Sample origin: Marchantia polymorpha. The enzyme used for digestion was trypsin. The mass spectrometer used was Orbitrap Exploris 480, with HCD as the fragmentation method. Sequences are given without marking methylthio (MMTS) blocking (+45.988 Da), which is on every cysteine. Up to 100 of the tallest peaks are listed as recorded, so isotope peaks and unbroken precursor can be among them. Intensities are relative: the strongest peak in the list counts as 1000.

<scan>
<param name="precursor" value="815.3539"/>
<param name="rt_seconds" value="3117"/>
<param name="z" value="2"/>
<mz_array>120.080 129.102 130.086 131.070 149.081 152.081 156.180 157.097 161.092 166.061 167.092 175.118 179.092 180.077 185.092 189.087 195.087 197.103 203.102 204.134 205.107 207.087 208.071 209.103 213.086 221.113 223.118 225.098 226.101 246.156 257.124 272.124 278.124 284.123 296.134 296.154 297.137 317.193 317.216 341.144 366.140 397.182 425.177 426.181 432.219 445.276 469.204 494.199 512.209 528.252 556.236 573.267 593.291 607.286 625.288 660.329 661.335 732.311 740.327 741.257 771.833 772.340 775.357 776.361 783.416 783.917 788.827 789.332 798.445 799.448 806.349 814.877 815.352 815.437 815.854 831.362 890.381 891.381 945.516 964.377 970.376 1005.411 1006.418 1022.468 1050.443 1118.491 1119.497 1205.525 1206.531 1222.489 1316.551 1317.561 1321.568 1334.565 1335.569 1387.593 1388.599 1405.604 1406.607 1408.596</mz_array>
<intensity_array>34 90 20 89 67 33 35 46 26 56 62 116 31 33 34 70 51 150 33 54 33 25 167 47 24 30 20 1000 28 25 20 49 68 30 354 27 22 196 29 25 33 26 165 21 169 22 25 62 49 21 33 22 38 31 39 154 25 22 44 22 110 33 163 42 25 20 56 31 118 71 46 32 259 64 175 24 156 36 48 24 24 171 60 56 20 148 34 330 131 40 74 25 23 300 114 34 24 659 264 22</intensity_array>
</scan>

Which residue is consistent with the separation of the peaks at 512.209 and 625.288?
For a gap of 113.079, the match is leucine or isoleucine (L/I), with residue mass 113.084.

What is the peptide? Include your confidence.
SHAESLDDDLDDAAR
Est. probability: 0.99

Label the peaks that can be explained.
y1 (175.118) | a2 (197.103) | b2-H2O (207.087) | int(HA) (209.103) | b2 (225.098) | b2 isotope (226.101) | y2 (246.156) | b3-H2O (278.124) | b3 (296.134) | b3 isotope (297.137) | y3 (317.193) | a4 (397.182) | b4 (425.177) | b4 isotope (426.181) | y4 (432.219) | b5-H2O (494.199) | b5 (512.209) | b6-H2O (607.286) | b6 (625.288) | y6 (660.329) | y6 isotope (661.335) | y14++ (771.833) | y14++ isotope (772.340) | y7 (775.357) | y7 isotope (776.361) | prec-H2O++ (806.349) | prec++ (815.352) | prec++ isotope (815.854) | y8 (890.381) | y8 isotope (891.381) | b9 (970.376) | y9 (1005.411) | y9 isotope (1006.418) | y10 (1118.491) | y10 isotope (1119.497) | y11 (1205.525) | y11 isotope (1206.531) | y12-H2O (1316.551) | y12-H2O isotope (1317.561) | y12 (1334.565) | y12 isotope (1335.569) | y13-H2O (1387.593) | y13-H2O isotope (1388.599) | y13 (1405.604) | y13 isotope (1406.607)

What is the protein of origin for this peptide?
RNA cytidine acetyltransferase (AXG93_4324s1040, A0A176VZV0), residues 911 to 925.